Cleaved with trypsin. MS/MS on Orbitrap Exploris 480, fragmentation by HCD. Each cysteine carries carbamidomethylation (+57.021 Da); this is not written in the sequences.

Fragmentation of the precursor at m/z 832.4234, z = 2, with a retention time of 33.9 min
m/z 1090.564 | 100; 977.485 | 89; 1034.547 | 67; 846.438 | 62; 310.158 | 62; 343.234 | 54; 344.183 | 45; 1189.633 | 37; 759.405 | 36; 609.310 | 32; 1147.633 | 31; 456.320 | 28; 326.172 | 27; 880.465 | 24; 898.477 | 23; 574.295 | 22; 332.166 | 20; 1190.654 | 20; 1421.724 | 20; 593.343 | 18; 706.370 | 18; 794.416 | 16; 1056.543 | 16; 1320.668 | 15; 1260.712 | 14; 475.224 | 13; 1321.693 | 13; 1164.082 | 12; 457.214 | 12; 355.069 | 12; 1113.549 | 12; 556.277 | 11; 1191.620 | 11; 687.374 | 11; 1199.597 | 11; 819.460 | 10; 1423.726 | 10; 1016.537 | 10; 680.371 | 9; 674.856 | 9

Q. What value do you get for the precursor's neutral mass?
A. Neutral mass = 2 × (m/z − 1.00728) = 1662.832 Da.

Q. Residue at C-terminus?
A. Lysine (K).

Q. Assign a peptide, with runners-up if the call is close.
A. LETMVLMSGMDLPVK (confidence 99%)

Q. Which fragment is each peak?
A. y(3) (343.23), y(4) (456.32), y(7) (759.41), y(8) (846.44), y(9) (977.49), y(10) (1090.56), y(11) (1189.63), y(12) (1320.67), y(13) (1421.72), b(3) (344.18), b(4) (475.22), b(5) (574.30), b(6) (687.37), b(3)-18 (326.17), b(4)-18 (457.21), b(5)-18 (556.28), internal-TMV (332.17)

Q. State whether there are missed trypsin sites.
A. No, none.